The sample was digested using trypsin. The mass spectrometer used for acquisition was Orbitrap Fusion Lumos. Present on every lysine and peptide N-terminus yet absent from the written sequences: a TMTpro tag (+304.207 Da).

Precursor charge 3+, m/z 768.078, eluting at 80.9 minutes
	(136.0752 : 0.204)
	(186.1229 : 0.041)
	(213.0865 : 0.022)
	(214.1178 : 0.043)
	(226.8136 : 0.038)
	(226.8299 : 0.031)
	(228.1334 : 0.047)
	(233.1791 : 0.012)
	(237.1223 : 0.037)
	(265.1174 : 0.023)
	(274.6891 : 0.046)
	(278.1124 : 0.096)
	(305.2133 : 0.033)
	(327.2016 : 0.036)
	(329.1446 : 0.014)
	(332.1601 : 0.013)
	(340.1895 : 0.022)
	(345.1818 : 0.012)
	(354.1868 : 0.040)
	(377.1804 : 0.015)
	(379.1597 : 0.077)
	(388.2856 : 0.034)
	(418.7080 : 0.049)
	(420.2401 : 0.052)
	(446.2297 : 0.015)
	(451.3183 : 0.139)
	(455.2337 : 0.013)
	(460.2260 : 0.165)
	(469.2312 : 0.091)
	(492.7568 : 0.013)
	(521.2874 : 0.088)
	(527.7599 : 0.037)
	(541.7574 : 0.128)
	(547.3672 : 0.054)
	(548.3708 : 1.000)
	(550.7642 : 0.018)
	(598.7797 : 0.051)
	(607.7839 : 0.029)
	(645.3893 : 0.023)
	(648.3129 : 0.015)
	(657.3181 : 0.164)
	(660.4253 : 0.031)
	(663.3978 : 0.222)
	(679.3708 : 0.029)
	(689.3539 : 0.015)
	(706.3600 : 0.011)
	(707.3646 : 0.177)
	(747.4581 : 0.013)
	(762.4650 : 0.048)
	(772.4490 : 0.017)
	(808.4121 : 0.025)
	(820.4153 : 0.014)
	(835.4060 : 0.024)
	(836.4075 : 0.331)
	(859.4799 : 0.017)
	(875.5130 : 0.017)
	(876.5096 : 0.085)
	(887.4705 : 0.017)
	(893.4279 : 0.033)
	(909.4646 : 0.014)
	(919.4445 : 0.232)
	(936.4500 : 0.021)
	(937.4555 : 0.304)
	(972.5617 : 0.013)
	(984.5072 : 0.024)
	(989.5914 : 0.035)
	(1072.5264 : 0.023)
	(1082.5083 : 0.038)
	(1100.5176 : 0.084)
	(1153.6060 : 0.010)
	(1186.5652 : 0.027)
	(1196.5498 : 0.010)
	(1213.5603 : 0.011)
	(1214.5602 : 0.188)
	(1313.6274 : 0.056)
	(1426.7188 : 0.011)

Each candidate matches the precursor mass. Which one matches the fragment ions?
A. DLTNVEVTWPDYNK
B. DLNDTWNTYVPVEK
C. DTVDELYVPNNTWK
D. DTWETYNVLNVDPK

Answer: D

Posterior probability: 0.99
Peak annotations: y2 (548.3708), b4 (836.4075), b5 (937.4555), b5-H2O (919.4445), y3 (663.3978), imm(Y) (136.0752), b7 (1214.5602), b3 (707.3646), y1 (451.3183), internal-YN (278.1124), b2 (521.2874), y5 (876.5096), b6 (1100.5176), internal-TYN (379.1597), b8 (1313.6274), b1 (420.2401), y4 (762.4650), internal-LN (228.1334), y2²⁺ (274.6891), internal-NV (214.1178), internal-NV-CO (186.1229), b6-H2O (1082.5083), internal-TY-CO (237.1223), internal-NVL (327.2016), y6 (989.5914), tag ion (305.2133), a3 (679.3708), a7 (1186.5652), a4 (808.4121), a6 (1072.5264), internal-TY (265.1174), y3-H2O (645.3893), internal-DP (213.0865), y5-NH3 (859.4799), internal-YNV (377.1804), b3-H2O (689.3539), a5 (909.4646), internal-NVD (329.1446), y6-NH3 (972.5617), b9 (1426.7188), b7-H2O (1196.5498)